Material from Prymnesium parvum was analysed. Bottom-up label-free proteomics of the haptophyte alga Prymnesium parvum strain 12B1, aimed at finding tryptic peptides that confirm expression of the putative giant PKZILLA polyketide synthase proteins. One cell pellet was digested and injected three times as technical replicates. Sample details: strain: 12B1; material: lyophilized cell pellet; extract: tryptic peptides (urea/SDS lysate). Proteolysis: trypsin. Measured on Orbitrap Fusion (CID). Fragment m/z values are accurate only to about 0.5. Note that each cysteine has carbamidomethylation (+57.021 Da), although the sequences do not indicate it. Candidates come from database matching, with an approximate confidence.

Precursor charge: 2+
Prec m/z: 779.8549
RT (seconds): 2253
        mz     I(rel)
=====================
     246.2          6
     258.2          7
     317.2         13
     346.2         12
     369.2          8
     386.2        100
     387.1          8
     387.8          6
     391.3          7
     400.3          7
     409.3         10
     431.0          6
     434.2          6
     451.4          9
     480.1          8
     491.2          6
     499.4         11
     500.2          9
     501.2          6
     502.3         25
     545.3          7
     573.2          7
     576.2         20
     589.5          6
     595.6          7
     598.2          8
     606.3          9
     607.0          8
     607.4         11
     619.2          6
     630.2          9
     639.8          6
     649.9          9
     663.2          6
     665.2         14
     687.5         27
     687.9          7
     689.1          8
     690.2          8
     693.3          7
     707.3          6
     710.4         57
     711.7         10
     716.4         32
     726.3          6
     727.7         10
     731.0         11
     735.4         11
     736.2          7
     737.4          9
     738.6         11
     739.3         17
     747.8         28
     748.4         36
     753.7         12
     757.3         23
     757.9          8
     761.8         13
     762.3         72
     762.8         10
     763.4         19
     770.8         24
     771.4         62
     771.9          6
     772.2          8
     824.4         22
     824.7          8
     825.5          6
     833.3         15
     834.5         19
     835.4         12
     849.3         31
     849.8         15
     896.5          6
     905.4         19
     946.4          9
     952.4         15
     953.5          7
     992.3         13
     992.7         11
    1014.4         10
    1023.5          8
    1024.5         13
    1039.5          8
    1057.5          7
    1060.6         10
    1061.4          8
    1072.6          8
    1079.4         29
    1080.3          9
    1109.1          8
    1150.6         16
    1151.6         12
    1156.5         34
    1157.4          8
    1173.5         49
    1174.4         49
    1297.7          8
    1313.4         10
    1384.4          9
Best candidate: M[Oxidation]QEMAQNPNLPNR
Estimated confidence: fair, 65%
Alternatives: MQEM[Oxidation]AQNPNLPNR, speculative, 35%
Species: Prymnesium parvum
Peak identities under the best match: 258.2 is b2-H2O; 369.2 is y3-NH3; 386.2 is y3; 499.4 is y4; 693.3 is y6-NH3; 707.3 is a6; 710.4 is y6; 735.4 is b6; 736.2 is b6 M+1; 770.8 is prec-H2O++; 824.4 is y7; 849.3 is b7; 946.4 is b8; 952.4 is y8; 953.5 is y8 M+1; 1023.5 is y9; 1060.6 is b9; 1061.4 is b9 M+1; 1156.5 is b10-NH3; 1157.4 is b10-NH3 M+1; 1173.5 is b10